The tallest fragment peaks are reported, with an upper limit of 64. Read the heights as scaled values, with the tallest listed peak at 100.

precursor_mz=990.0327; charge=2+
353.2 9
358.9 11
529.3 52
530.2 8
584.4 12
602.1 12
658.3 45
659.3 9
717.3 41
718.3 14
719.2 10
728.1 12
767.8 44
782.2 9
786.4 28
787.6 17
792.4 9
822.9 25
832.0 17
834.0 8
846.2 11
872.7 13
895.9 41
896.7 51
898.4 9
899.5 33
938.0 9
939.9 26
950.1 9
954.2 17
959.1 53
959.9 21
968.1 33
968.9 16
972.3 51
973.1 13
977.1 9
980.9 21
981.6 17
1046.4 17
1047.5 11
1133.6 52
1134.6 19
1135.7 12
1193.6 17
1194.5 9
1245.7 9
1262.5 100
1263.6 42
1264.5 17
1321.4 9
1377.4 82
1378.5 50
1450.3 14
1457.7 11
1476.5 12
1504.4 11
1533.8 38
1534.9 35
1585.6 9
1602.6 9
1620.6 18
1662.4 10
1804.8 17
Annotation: {"529.3": "y5", "658.3": "y6 +E", "786.4": "y7 +K", "899.5": "y8 +I", "1046.4": "y9 +F", "1133.6": "y10 +S", "1262.5": "y11 +E", "1533.8": "y14 +GVD", "767.8": "y14++", "832.0": "y15++ +E", "895.9": "y16++ +K", "602.1": "b6", "717.3": "b7 +D", "846.2": "b8 +E", "1193.6": "b11 +SFI", "1804.8": "b17", "1245.7": "y11-NH3", "822.9": "y15-H2O++", "980.9": "p-H2O++", "530.2": "y5 13C", "659.3": "y6 13C", "718.3": "b7 13C", "1047.5": "y9 13C", "1134.6": "y10 13C", "1194.5": "b11 13C", "1263.6": "y11 13C", "1534.9": "y14 13C"}
Call: TSKEGVDESFIKEAVLAR (confident)
Mods: none
Mass error: +6.9 ppm
Explained intensity: 52%
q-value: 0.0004
Species: Homo sapiens

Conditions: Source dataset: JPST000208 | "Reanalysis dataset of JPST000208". Sample organism: Homo sapiens. Conditions of this sample: material: cultured cells; health: colorectal cancer; mixed cell lines: SW480 (non-metastatic) and SW620 (metastatic). The digest was prepared with trypsin. Source instrument: LTQ Orbitrap Velos. Fragment tolerance: 0.5 m/z.